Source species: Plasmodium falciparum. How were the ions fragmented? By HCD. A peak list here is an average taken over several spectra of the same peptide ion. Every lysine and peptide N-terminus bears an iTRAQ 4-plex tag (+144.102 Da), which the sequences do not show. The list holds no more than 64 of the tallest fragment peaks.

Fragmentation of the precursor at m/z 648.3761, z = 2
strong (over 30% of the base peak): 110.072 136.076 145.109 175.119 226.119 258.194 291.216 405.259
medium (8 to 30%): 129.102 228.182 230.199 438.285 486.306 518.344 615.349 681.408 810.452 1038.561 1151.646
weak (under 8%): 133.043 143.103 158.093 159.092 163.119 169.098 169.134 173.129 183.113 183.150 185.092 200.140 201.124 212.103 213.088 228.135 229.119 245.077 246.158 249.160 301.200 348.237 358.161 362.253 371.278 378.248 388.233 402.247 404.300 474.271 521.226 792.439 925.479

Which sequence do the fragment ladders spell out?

Converting the precursor at m/z 648.3761 (2+) to neutral mass gives 1294.738 Da.

y series, reading in from the C-terminus, initial value water plus a proton (19.018):
y1 291.216: +272.198 = K(+144.10)
y2 405.259: +114.043 = N
y3 518.344: +113.085 = L/I
y4 681.408: +163.064 = Y
y5 810.452: +129.044 = E
y6 925.479: +115.027 = D
y7 1038.561: +113.082 = L/I
Whole peptide (MH+) minus the last y ion: 257.18 = L/I with the terminal +144.10

b ions in order from the N-terminus, measured from a proton (1.007):
b1 258.194: +257.187 = L/I with the terminal +144.10
b2 371.278: +113.084 = L/I
b3 486.306: +115.028 = D
b4 615.349: +129.043 = E

Matched to ILDEYINK, 1294.738 Da calc. These steps cannot tell L from I.

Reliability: very high
Matched peaks: 136.076 -> Imm-Y | 145.109 -> intact tag | 200.140 -> int. IN-CO | 201.124 -> int. LD-CO | 228.135 -> int. IN | 229.119 -> int. LD | 230.199 -> a1 | 245.077 -> int. DE | 258.194 -> b1 | 291.216 -> y1 | 358.161 -> int. LDE | 371.278 -> b2 | 388.233 -> y2-NH3 | 405.259 -> y2 | 486.306 -> b3 | 518.344 -> y3 | 521.226 -> int. LDEY | 615.349 -> b4 | 681.408 -> y4 | 792.439 -> y5-H2O | 810.452 -> y5 | 925.479 -> y6 | 1038.561 -> y7